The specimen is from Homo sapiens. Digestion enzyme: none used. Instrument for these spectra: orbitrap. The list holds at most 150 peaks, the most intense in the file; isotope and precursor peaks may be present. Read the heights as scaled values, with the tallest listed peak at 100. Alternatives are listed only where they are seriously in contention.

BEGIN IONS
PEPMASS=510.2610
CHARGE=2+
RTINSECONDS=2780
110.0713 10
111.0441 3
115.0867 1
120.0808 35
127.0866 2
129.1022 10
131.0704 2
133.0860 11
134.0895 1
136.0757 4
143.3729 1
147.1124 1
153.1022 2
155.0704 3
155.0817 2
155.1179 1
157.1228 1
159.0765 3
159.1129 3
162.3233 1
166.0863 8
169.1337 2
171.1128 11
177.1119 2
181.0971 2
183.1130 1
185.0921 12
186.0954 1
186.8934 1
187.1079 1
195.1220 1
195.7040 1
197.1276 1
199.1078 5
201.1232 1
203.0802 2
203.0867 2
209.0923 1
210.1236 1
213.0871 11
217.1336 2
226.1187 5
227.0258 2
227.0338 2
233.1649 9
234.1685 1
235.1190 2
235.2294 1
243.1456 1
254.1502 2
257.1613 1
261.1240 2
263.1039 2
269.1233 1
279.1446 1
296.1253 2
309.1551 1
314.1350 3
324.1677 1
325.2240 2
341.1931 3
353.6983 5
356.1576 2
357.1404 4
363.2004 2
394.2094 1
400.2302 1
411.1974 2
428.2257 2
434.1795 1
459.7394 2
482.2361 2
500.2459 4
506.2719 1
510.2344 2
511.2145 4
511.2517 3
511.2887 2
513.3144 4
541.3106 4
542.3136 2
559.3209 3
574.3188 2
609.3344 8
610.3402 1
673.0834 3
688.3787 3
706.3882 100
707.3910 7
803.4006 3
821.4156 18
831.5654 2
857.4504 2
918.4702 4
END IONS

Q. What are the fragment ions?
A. y1 +F at 166.0863, y5 at 609.3344, y6 +P at 706.3882, y6++ at 353.6983, y7 +D at 821.4156, y8 +P at 918.4702, y8++ at 459.7394, b2 +TP at 199.1078, b3 +D at 314.1350, y6-H2O at 688.3787, y7-H2O at 803.4006, b2-H2O at 181.0971, b3-H2O at 296.1253, a2 at 171.1128, internal-SI-H2O at 183.1130, internal-PS at 185.0921, internal-SI at 201.1232, internal-PD at 213.0871, internal-PSR at 341.1931, internal-PSRS at 428.2257, internal-PSRSI at 541.3106, imm. F at 120.0808, internal-PS isotope at 186.0954, internal-PSRSI isotope at 542.3136, y5 isotope at 610.3402, y6 isotope at 707.3910

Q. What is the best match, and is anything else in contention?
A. TPDPSRSIF
Reliability: high

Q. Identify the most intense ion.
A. The identity of the m/z 706.3882 peak is y6: the last 6 residues (PSRSIF), charge 1+.